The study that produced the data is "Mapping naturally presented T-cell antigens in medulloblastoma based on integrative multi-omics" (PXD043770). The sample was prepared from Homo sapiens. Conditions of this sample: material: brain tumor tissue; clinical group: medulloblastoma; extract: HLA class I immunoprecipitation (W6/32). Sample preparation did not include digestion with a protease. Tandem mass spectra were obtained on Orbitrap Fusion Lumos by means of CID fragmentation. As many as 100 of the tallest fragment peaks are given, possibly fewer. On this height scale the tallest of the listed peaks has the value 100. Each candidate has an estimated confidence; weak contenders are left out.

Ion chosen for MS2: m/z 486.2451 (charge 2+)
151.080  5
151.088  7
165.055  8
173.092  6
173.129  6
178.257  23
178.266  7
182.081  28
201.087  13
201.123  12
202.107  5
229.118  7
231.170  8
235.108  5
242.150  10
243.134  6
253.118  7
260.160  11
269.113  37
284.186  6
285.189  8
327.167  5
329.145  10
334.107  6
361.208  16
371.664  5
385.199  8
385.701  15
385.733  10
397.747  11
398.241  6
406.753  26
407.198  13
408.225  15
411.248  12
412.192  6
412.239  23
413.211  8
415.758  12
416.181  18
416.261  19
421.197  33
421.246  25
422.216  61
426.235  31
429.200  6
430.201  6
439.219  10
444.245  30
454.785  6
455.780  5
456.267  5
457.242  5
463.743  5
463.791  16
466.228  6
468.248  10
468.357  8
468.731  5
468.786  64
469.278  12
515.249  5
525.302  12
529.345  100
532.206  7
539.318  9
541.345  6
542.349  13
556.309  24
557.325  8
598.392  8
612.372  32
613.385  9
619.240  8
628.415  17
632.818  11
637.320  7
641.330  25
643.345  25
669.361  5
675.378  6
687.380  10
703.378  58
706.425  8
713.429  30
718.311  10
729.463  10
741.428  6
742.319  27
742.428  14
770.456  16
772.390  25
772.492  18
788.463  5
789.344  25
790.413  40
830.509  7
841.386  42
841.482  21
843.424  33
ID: GAAEKVFSY, 0.99
PTMs: none
Formula: C45H66N10O14
Explained intensity: 25%
Protein's organism: Homo sapiens
Observed mass: 970.476 Da
Assignments:
| m/z | ion |
|---|---|
| 422.216 | y7++ |
| 703.378 | b7+ |
| 790.413 | b8+ |
| 269.113 | y2+ |
| 843.424 | y7+ |
| 182.081 | y1+ |
| 643.345 | y5+ |
| 772.390 | y6+ |
| 556.309 | b6+ |
| 416.181 | y3+ |
| 329.145 | b4+ |
| 413.211 | y7-H2O++ |
| 675.378 | a7+ |
| 457.242 | b5+ |
| 515.249 | y4+ |
Further peaks fit a co-eluting peptide: GEM(+15.99)PTSVAY, 2+, precursor 485.71. Ions: y2+ 253.118, b3+ 334.107, y4+ 439.219, b5+ 532.206, b6+ 619.240, y6+ 637.320, b7+ 718.311, b8+ 789.344